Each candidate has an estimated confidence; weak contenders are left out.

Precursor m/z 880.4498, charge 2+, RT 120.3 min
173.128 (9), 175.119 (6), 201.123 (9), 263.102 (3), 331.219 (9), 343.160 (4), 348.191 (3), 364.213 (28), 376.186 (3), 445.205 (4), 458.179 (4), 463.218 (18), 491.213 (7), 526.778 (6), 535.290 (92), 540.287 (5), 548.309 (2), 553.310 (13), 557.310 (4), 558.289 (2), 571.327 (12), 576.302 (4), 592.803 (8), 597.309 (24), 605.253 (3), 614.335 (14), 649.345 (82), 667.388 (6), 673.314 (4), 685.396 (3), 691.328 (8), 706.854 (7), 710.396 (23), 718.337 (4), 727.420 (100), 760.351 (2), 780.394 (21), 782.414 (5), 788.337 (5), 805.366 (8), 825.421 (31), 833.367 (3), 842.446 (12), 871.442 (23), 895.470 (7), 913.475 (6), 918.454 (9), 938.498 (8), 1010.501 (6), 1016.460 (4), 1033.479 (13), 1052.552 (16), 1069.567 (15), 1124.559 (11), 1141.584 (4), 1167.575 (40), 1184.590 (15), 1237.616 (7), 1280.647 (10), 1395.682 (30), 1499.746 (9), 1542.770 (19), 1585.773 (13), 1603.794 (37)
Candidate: SIFDIDNIDIGPERR
Match confidence: high, 99%
Modified residues: none; Elemental formula: C76H122N22O26; Calculated monoisotopic mass: 1758.8901 Da; Error: -2.8 ppm; Intensity explained: 79%; Bond coverage: 12 of 14; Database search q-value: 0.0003; Neutral mass: 1758.885 Da; Order not shown by the fragments: S1-I2, P12-E13
Peak identities: a2 = 173.13; y1 = 175.12; b2 = 201.12; internal-FD = 263.10; y2 = 331.22; internal-IDN = 343.16; b3 = 348.19; internal-IFD = 376.19; b4-H2O = 445.21; b4 = 463.22; internal-FDID = 491.21; y9-NH3++ = 526.78; y9++ = 535.29; y4-NH3 = 540.29; a5 = 548.31; y4 = 557.31; b5-H2O = 558.29; b5 = 576.30; y10++ = 592.80; y5-NH3 = 597.31; y5 = 614.34; y11++ = 649.35; b6-H2O = 673.31; b6 = 691.33; y12++ = 706.85; y6-NH3 = 710.40; y6 = 727.42; y13++ = 780.39; b7-NH3 = 788.34; b7 = 805.37; y7-NH3 = 825.42; y7 = 842.45; p-H2O++ = 871.44; b8 = 918.45; y8-NH3 = 938.50; b9-NH3 = 1016.46; b9 = 1033.48; y9-NH3 = 1052.55; y9 = 1069.57; y10-NH3 = 1167.58; y10 = 1184.59; y11-NH3 = 1280.65; y12-NH3 = 1395.68; b14 = 1585.77

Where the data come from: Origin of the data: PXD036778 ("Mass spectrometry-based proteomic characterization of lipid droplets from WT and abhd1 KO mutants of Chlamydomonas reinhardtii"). Sample origin: Chlamydomonas reinhardtii. Sample conditions: material: isolated lipid droplets; treatment: nitrogen starvation; genotype: abhd1-2 knockout. The protease here was trypsin. Measured on Q Exactive HF.